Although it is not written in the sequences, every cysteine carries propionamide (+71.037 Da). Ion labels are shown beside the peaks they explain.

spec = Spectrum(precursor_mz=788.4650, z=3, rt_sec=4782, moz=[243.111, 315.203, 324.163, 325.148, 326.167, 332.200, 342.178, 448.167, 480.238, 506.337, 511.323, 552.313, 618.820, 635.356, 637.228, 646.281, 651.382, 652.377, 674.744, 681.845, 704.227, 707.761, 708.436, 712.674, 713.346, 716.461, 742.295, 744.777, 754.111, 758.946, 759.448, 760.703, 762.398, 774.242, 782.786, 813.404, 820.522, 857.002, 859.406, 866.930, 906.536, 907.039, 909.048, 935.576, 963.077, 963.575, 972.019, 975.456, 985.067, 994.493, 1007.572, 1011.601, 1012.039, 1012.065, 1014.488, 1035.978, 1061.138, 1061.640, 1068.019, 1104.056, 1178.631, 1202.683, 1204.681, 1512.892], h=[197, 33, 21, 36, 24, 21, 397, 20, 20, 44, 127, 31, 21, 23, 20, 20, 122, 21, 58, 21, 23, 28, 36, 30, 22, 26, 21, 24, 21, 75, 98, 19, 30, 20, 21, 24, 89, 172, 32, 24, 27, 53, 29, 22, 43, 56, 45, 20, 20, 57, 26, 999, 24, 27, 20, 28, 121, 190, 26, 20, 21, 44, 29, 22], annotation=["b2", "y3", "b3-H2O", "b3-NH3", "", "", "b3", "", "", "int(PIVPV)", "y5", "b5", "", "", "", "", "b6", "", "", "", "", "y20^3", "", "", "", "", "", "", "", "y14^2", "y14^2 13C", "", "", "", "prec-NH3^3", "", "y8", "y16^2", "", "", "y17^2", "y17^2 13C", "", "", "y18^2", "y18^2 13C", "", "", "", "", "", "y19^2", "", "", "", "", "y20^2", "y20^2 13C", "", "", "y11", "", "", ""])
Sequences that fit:
1) NQVPIVPVPLKDQDPLVPVPAK [90%]
Formula: C110H183N27O30
Calculated monoisotopic mass: 2362.3624 Da
Error: +4.5 ppm
Bond coverage: 10 of 21
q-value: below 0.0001
Source protein: Microtubule-associated protein 6 (MAP6, Q96JE9)
Position in protein: 748-769
Precursor neutral mass: 2362.373 Da
Order taken from the database: N1-Q2, P7-V8, P9-K11, D12-D14, P15-V17, P18-V19, P20-K22

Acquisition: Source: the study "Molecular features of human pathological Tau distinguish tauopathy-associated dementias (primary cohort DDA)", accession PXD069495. Material from Homo sapiens was analysed. Sample conditions: material: cerebral cortex; clinical group: chronic traumatic encephalopathy; extract: sarkosyl-insoluble fraction. Digestion of the proteins employed trypsin. MS instrument: timsTOF Pro.